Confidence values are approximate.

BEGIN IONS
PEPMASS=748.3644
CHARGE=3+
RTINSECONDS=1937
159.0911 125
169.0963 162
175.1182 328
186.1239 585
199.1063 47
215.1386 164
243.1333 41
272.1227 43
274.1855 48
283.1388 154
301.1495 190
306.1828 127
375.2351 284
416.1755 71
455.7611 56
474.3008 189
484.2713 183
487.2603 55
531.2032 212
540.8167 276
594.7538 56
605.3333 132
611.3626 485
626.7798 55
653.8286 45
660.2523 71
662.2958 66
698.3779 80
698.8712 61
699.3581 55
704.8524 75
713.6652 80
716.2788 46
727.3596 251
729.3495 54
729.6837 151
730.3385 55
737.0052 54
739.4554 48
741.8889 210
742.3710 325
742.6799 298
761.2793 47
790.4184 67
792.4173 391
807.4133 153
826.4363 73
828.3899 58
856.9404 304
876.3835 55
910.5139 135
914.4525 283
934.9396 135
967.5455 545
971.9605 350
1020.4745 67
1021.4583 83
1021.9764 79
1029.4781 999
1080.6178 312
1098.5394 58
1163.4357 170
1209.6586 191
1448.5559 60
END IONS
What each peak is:
* 175.12 = y1
* 274.19 = y2
* 375.24 = y3
* 474.30 = y4
* 611.36 = y5
* 306.18 = y5^2
* 739.46 = y6
* 910.51 = y8
* 455.76 = y8^2
* 967.55 = y9
* 484.27 = y9^2
* 1080.62 = y10
* 540.82 = y10^2
* 1209.66 = y11
* 605.33 = y11^2
* 698.38 = y12^2
* 741.89 = y13^2
* 792.42 = y14^2
* 856.94 = y15^2
* 914.45 = y16^2
* 971.96 = y17^2
* 1029.48 = y18^2
* 729.35 = y19^3
* 186.12 = b2
* 301.15 = b3
* 416.18 = b4
* 531.20 = b5
* 660.25 = b6
* 1163.44 = b10
* 934.94 = b17^2
* 1020.47 = y18-H2O^2
* 169.10 = b2-NH3
* 283.14 = b3-H2O
* 876.38 = b16-H2O^2
* 742.37 = precursor-H2O^3
* 742.68 = precursor-NH3^3
* 215.14 = internal EL-CO
* 243.13 = internal EL
* 159.09 = imm. W
Assignment: GKDDDETSWELGGNKHVTVR
Probability correct: 99%
Mods: none
Chemical formula: C94H147N29O35
Calculated mass: 2242.0614 Da
Error: +4.4 ppm
Matched intensity: 83%
Backbone bonds with an ion: 18 of 19
Protein: Transcriptional coactivator p15 (PC4) C-terminal domain-containing protein (100115748, A0A7M7QT92)
Protein positions: 77-96
Protein's organism: Nasonia vitripennis

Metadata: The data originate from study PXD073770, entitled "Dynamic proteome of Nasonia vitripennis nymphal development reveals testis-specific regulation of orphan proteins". Sampled organism(s): Nasonia vitripennis. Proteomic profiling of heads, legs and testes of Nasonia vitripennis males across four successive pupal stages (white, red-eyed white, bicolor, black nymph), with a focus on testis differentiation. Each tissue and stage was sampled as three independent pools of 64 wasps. The sample was digested using trypsin. Instrument: Q Exactive HF.